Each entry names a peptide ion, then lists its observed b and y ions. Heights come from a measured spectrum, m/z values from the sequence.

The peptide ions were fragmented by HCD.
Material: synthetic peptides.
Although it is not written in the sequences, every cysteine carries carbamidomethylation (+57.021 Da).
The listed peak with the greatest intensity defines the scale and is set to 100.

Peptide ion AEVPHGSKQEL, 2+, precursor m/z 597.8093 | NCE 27
132.102	2	y1
201.087	50	b2
261.145	3	y2
300.155	14	b3
389.203	2	y3
399.709	16	y7²⁺
448.235	100	y8²⁺
467.741	5	b9²⁺
497.769	27	y9²⁺
532.262	30	b10²⁺
534.267	6	b5
562.291	2	y10²⁺
604.330	3	y5
661.352	16	y6
798.410	11	y7
806.416	8	b8
895.463	67	y8
934.474	6	b9
994.532	5	y9

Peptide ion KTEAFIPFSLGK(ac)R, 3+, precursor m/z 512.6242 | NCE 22
258.169	4	y4²⁺
301.685	6	y5²⁺
345.224	1	y2
345.695	4	b6²⁺
394.221	19	b7²⁺
402.246	33	y3
423.745	100	y7²⁺
430.230	1	b4
467.755	2	b8²⁺
480.287	3	y8²⁺
511.271	5	b9²⁺
515.330	13	y4
567.813	1	b10²⁺
577.298	27	b5
602.362	36	y5
690.382	75	b6
749.430	13	y6
846.483	23	y7
934.503	7	b8
1021.535	7	b9

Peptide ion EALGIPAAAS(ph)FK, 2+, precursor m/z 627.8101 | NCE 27
147.113	5	y1
201.087	14	b2
314.171	4	b3
371.193	27	b4
386.175	10	y7²⁺
484.277	10	b5
603.254	2	y5
771.344	100	y7
884.428	5	y8
941.449	18	y9
1054.533	6	y10

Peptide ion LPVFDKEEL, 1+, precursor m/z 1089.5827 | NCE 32
132.102	4	y1
211.144	59	b2
310.213	64	b3
457.281	43	b4
518.282	65	y4
572.308	84	b5
633.309	48	y5
700.403	79	b6
780.377	55	y6
829.445	88	b7
879.446	8	y7
958.488	100	b8
976.499	53	y8

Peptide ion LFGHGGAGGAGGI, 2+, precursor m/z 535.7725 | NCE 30
132.102	100	y1
189.123	82	y2
246.145	41	y3
261.160	7	b2
317.182	11	y4
377.685	9	b9²⁺
413.204	17	b10²⁺
431.225	5	y6
441.714	22	b11²⁺
455.240	9	b4
470.225	12	b12²⁺
512.262	7	b5
569.283	7	b6
616.305	5	y9
640.320	17	b7
697.342	9	b8
754.363	41	b9
810.385	25	y11
825.400	73	b10
882.422	58	b11
939.443	79	b12
957.454	11	y12

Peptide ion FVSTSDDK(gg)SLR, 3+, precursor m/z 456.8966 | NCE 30
175.119	19	y1
247.144	28	b2
288.203	11	y2
309.190	6	y4²⁺
334.176	2	b3
366.704	9	y5²⁺
375.235	46	y3
424.217	6	y6²⁺
467.733	33	y7²⁺
518.257	22	y8²⁺
561.773	36	y9²⁺
611.307	6	y10²⁺
617.373	23	y4
732.400	26	y5
847.427	35	y6
934.459	100	y7
1035.506	9	y8
1122.539	4	y9

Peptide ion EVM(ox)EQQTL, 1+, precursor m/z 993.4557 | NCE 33
132.102	16	y1
229.118	28	b2
233.150	28	y2
361.208	16	y3
376.154	100	b3
489.267	8	y4
505.196	48	b4
633.255	28	b5
761.313	20	b6
862.361	12	b7